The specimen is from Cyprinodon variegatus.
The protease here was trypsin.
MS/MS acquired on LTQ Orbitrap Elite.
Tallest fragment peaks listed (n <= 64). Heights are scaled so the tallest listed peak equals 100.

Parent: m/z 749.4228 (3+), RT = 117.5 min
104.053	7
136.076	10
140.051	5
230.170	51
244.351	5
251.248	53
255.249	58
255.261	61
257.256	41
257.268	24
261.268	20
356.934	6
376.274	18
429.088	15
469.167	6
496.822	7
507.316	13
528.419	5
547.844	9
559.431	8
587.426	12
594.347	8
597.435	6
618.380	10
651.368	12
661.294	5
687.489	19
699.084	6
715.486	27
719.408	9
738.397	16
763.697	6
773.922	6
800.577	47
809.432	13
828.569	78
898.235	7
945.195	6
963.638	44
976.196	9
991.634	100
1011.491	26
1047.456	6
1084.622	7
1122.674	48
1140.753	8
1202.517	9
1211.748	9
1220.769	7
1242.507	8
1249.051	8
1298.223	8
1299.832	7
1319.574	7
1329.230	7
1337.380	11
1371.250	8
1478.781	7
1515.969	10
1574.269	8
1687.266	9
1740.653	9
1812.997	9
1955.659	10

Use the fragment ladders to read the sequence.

At charge 3+, a precursor m/z of 749.4228 gives a neutral mass of 2245.247 Da.

Reading from the C-terminal end, the y series starts at water plus a proton (19.018):
y1 376.274: +357.256 = K(+229.16)
y2 507.316: +131.042 = M
y3 594.347: +87.031 = S
y4 651.368: +57.021 = G
y5 738.397: +87.029 = S
y6 809.432: +71.035 = A
y8 1011.491: +202.059 = a gap that may be A + M, or D + S (this step gives no order)
What remains between the final y ion and the whole peptide (MH+)? 1234.76 = a gap, left open

b series, read from the N-terminus, beginning at a proton (1.007):
b1 587.426: +586.419 = K(+229.16) with the terminal +229.16
b 715.486: +128.060 = a gap that may be Q, or A + G (this step gives no order)
b 828.569: +113.083 = L/I
b 991.634: +163.065 = Y
b 1122.674: +131.040 = M

Across the two ladders, b 1122.674 to the complement of y 1011.491: 113.10 = L/I

So far the sequence reads (tmt)-K(tmt)[gap 128.060]LYML[gap 202.059]ASGSMK(tmt), with masses in place of the unread parts. I and L are not distinguished.

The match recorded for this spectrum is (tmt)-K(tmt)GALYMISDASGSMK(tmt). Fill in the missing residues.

GA weighs 128.059, for the gap of 128.060.
SD weighs 202.059, for the gap of 202.059.
Peptide mass: 2245.242 Da (calculated).

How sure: 99%
Peak labels: 104.053 M immonium; 136.076 Y immonium; 230.170 tag ion; 376.274 y1; 507.316 y2; 559.431 a1; 587.426 b1; 594.347 y3; 618.380 b7++; 651.368 y4; 687.489 a3; 715.486 b3; 719.408 b9++; 738.397 y5; 800.577 a4; 809.432 y6; 828.569 b4; 963.638 a5; 991.634 b5; 1011.491 y8; 1122.674 b6